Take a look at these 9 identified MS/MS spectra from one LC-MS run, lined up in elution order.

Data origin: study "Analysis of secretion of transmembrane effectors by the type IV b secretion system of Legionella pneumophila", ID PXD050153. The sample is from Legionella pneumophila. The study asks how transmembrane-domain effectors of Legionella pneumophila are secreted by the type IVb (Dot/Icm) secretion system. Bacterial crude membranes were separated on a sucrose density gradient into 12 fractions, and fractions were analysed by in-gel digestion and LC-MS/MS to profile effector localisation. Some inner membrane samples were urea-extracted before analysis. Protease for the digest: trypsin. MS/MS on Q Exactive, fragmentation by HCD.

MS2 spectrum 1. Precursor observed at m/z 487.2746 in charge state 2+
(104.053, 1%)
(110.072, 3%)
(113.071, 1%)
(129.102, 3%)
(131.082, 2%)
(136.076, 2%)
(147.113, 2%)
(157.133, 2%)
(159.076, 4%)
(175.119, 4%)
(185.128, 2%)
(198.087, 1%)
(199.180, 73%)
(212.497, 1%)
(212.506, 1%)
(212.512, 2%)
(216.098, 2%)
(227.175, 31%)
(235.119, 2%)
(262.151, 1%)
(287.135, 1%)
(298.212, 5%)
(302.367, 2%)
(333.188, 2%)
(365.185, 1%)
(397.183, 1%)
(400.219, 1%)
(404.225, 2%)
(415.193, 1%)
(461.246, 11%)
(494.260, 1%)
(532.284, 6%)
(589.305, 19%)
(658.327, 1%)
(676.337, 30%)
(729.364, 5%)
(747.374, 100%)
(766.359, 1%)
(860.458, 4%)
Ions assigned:
175.119,y1+ +R
262.151,y2+ +S
333.188,y3+ +A
404.225,y4+ +A
461.246,y5+ +G
532.284,y6+ +A
589.305,y7+ +G
676.337,y8+ +S
747.374,y9+ +A
860.458,y10+ +I
227.175,b2+ +LI
298.212,b3+ +A
658.327,y8-H2O+
729.364,y9-H2O+
365.185,y9-H2O++
199.180,a2+
131.082,int(AS-CO)
157.133,int(IA-CO)
159.076,int(AS)
185.128,int(IA)
198.087,int(ASG-H2O)
216.098,int(ASG)
287.135,int(ASGA)
Candidates, best first:
* LIASGAGAASR [high, 99%]

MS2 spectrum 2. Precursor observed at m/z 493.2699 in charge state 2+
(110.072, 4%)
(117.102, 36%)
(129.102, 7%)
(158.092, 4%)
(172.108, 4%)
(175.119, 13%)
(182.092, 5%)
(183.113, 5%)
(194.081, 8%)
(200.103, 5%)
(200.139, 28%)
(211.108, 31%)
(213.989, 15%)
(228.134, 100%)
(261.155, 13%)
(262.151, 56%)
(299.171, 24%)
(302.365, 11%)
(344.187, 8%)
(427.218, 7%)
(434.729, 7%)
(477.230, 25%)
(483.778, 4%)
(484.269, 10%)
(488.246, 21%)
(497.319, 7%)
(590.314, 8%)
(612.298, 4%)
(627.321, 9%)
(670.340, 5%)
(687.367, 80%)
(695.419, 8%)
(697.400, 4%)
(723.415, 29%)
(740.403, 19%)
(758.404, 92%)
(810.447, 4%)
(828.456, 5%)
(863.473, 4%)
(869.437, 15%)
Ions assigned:
261.155,y2+ +NK
477.230,y4+ +SE
590.314,y5+ +L
687.367,y6+ +P
344.187,y6++
758.404,y7+ +A
228.134,b2+ +VQ
299.171,b3+ +A
129.102,y1-H2O+
670.340,y6-NH3+
869.437,y8-NH3+
434.729,y8-H2O++
211.108,b2-NH3+
200.139,a2+
484.269,prec-H2O++
172.108,int(QA-CO)
200.103,int(QA)
427.218,int(PLSE)
Candidates, best first:
* VQAPLSENK [high, 99%]

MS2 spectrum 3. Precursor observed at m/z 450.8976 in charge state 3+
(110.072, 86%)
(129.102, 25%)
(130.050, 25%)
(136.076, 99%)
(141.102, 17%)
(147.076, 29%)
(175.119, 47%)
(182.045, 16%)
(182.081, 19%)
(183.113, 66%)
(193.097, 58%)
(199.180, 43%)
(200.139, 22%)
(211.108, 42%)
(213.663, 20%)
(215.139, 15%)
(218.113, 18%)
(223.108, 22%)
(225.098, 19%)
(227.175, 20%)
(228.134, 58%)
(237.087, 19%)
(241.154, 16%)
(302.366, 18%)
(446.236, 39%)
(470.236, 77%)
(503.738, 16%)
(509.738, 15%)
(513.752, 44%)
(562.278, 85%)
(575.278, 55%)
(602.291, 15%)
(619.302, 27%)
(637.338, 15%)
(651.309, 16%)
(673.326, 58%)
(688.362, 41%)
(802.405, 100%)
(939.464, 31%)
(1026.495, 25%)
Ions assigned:
175.119,y1+ +R
446.236,y3+ +E[Methyl]Q
575.278,y4+ +E
688.362,y5+ +L
802.405,y6+ +N
939.464,y7+ +H
470.236,y7++
1026.495,y8+ +S
513.752,y8++
562.278,y9++ +P
619.302,y10++ +N
228.134,b2+ +IN
211.108,b2-NH3+
200.139,a2+
225.098,int(SH)
110.072,immonium H
Candidates, best first:
* INPSHNLEE[Methyl]QR [fairly high, 85%]

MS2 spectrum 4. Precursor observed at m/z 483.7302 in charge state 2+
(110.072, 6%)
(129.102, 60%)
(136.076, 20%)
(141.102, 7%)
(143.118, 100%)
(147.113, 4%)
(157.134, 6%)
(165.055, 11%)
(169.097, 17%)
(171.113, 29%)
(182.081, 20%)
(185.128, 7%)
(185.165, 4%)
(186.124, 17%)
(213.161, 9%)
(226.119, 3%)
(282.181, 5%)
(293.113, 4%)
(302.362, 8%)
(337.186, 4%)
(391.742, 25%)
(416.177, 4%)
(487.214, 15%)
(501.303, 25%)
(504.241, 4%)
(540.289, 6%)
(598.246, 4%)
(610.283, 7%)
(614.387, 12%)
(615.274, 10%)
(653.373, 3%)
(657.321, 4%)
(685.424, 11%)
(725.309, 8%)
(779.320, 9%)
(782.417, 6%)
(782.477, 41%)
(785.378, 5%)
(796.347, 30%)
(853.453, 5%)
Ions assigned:
182.081,y1+ +Y
610.283,y5+
725.309,y6+ +D
796.347,y7+ +A
171.113,b2+ +GL
657.321,b7+
785.378,b8+ +Q
293.113,y2-NH3+
779.320,y7-NH3+
143.118,a2+
157.134,int(LA-CO)
185.128,int(LA)
186.124,int(KG)
416.177,int(DKGD)
136.076,immonium Y
Candidates, best first:
* GLADKGDQY [high, 99%]

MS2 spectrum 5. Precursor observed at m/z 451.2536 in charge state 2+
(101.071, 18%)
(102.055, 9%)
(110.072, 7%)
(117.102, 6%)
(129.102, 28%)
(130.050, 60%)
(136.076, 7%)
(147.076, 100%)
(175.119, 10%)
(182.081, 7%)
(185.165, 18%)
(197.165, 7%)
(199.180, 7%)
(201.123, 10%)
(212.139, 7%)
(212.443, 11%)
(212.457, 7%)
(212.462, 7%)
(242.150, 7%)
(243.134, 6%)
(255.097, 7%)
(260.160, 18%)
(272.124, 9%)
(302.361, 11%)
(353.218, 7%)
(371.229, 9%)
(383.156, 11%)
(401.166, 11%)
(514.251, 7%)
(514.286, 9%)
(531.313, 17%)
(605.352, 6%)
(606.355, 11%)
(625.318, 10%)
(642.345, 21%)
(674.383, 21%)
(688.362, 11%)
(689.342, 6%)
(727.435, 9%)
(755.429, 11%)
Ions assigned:
147.076,y1+ +Q
260.160,y2+ +L
371.229,b3+ +KIE
514.286,b4+ +E[Methyl]
642.345,b5+ +Q
755.429,b6+ +L
130.050,y1-NH3+
242.150,y2-H2O+
243.134,y2-NH3+
514.251,y4-NH3+
353.218,b3-H2O+
625.318,b5-NH3+
727.435,a6+
272.124,int(E[Methyl]Q)
383.156,int(EE[Methyl]Q-H2O)
401.166,int(EE[Methyl]Q)
101.071,immonium Q
102.055,immonium E
Candidates, best first:
* KIEE[Methyl]QLQ [fairly high, 90%]

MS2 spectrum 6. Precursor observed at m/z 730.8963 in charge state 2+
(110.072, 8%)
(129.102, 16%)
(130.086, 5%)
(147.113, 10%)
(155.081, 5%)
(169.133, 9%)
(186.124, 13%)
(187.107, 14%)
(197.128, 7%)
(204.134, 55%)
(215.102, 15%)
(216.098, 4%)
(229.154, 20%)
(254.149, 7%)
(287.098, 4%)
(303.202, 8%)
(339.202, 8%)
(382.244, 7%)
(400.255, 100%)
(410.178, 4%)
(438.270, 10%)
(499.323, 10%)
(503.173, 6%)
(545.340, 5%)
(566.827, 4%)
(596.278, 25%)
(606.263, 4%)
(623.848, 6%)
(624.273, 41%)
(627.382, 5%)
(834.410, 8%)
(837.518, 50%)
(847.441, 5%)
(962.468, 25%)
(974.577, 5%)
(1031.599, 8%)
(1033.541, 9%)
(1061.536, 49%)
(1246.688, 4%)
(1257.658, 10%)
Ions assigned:
147.113,y1+ +K
204.134,y2+ +G
303.202,y3+ +V
400.255,y4+ +P
499.323,y5+ +V
627.382,y6+ +Q
837.518,y8+ +PI
974.577,y9+ +H
1031.599,y10+ +G
566.827,y11++ +T
1246.688,y12+ +N
623.848,y12++
215.102,b2+ +AE[Methyl]
624.273,b6+
834.410,b8+ +PI
962.468,b9+ +Q
1061.536,b10+ +V
1257.658,b12+ +PV
129.102,y1-H2O+
130.086,y1-NH3+
186.124,y2-H2O+
382.244,y4-H2O+
606.263,b6-H2O+
187.107,a2+
596.278,a6+
1033.541,a10+
169.133,int(VP-CO)
197.128,int(VP)
216.098,int(NT)
254.149,int(PVG)
339.202,int(PIQ)
410.178,int(NTGH)
438.270,int(PIQV)
110.072,immonium H
Candidates, best first:
* AE[Methyl]NTGHPIQVPVGK [fairly high, 90%]

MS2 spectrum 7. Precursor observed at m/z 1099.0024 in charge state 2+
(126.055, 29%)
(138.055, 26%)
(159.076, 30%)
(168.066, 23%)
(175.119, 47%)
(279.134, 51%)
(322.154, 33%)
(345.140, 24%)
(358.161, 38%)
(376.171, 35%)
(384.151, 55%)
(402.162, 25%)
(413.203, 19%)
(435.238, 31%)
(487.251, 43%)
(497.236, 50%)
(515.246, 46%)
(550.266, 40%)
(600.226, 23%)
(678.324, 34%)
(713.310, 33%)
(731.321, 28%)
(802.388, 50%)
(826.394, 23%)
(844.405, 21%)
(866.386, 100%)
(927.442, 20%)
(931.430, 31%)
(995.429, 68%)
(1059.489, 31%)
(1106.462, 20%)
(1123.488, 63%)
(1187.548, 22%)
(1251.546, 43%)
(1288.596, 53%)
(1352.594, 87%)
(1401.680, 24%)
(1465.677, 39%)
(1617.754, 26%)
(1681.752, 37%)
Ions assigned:
175.119,y1+ +R
322.154,y2+ +M[Oxidation]
435.238,y3+ +I
550.266,y4+ +D
678.324,y5+ +Q
866.386,y7+ +GM
995.429,y8+ +E
1123.488,y9+ +Q
1251.546,y10+ +Q
1352.594,y11+ +T
1465.677,y12+ +L
1681.752,y14+ +SE
159.076,b2+ +SA
345.140,b4+ +AD
402.162,b5+ +G
515.246,b6+ +L
731.321,b8+ +SE
844.405,b9+ +L
802.388,y7-CH4SO+
931.430,y8-CH4SO+
1059.489,y9-CH4SO+
1106.462,y9-NH3+
1187.548,y10-CH4SO+
1288.596,y11-CH4SO+
1401.680,y12-CH4SO+
1617.754,y14-CH4SO+
384.151,b5-H2O+
497.236,b6-H2O+
713.310,b8-H2O+
826.394,b9-H2O+
927.442,b10-H2O+
487.251,a6+
Candidates, best first:
* SAADGLSELTQQEGMQDIM[Oxidation]R picked at isotope +1 [high, 99%]

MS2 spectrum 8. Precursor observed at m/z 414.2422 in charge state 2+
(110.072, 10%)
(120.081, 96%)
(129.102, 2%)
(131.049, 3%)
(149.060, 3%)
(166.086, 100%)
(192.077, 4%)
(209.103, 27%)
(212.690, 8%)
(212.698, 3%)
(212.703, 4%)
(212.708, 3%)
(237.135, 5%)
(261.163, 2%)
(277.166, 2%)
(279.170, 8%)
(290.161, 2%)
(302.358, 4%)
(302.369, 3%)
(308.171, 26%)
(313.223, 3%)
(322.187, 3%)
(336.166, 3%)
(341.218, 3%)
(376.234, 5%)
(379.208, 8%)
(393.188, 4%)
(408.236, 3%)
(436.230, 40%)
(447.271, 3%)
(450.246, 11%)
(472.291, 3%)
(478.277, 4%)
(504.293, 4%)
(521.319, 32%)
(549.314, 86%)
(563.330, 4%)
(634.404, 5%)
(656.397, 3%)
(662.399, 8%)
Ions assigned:
166.086,y1+ +F
279.170,y2+ +I
209.103,b2+ +AH
308.171,b3+ +V
379.208,b4+ +A
436.230,b5+ +G
549.314,b6+ +I
662.399,b7+ +I
290.161,b3-H2O+
408.236,a5+
521.319,a6+
634.404,a7+
237.135,int(HV)
341.218,int(VAGI)
110.072,immonium H
120.081,immonium F
Candidates, best first:
* AHVAGIIF [high, 99%]

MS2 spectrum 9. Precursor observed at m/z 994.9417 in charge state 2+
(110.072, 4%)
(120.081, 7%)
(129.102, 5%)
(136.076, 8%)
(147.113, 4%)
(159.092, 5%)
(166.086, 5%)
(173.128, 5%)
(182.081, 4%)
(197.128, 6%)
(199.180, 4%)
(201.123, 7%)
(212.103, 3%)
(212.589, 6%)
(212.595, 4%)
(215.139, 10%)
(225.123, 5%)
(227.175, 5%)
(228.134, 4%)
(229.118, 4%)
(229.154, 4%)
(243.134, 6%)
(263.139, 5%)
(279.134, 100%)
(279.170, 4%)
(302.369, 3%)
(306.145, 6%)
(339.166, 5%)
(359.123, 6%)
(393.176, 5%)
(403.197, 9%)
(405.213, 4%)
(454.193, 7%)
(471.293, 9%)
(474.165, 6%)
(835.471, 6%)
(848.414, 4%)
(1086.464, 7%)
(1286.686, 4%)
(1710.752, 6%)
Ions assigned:
182.081,y1+ +Y
279.134,y2+ +P
393.176,y3+ +N
243.134,b2+ +EL
1086.464,b9+
1710.752,b15+
225.123,b2-H2O+
339.166,b3-H2O+
454.193,b4-H2O+
215.139,a2+
201.123,int(DL-CO)
212.103,int(NP)
228.134,int(LN)
229.118,int(DL)
110.072,immonium H
136.076,immonium Y
159.092,immonium W
Candidates, best first:
* ELNDAGYWHPDLANNPY [fairly high, 90%]